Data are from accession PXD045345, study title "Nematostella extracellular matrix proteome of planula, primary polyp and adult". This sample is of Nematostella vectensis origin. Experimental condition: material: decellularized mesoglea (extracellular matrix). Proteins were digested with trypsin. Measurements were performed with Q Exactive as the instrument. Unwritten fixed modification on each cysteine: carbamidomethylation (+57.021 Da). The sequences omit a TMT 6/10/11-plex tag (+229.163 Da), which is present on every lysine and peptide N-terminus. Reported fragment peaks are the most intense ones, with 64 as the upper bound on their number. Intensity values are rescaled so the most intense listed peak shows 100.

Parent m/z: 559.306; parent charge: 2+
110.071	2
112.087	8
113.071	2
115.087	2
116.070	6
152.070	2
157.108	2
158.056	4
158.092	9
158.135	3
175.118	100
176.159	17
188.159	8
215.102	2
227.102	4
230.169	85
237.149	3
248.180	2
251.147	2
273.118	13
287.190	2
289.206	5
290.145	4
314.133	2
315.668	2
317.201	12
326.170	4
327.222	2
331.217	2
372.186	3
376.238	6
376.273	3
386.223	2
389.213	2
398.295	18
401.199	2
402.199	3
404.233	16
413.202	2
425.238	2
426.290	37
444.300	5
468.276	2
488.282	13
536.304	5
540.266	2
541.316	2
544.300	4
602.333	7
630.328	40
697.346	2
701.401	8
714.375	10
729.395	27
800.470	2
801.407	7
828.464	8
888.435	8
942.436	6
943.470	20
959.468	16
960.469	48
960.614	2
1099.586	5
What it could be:
1. SSPEVVDR: 99%
Modified residues: only the fixed ones
Formula: C44[13C]4H81N12[15N]O17
Bonds covered: 6 of 7
Protein: Spectrin beta chain (NEMVEDRAFT_v1g165235, A7S1C0)
Position in protein: 789-796
Taxon: Nematostella vectensis
Measured neutral mass: 1116.597 Da
Order taken from the database: P3-E4
Marked peaks:
175.118,y1+ +R
290.145,y2+ +D
389.213,y3+ +V
488.282,y4+ +V
714.375,y6+ +PE
801.407,y7+ +S
317.201,b1+ +S
404.233,b2+ +S
630.328,b4+ +PE
729.395,b5+ +V
828.464,b6+ +V
157.108,y1-H2O+
158.092,y1-NH3+
273.118,y2-NH3+
372.186,y3-NH3+
697.346,y6-NH3+
386.223,b2-H2O+
289.206,a1+
376.238,a2+
602.333,a4+
701.401,a5+
800.470,a6+
215.102,VD internal
227.102,PE internal
314.133,SPE internal
326.170,PEV internal
413.202,SPEV internal
425.238,PEVV internal
540.266,PEVVD internal
112.087,Imm-R-NH3
230.169,whole tag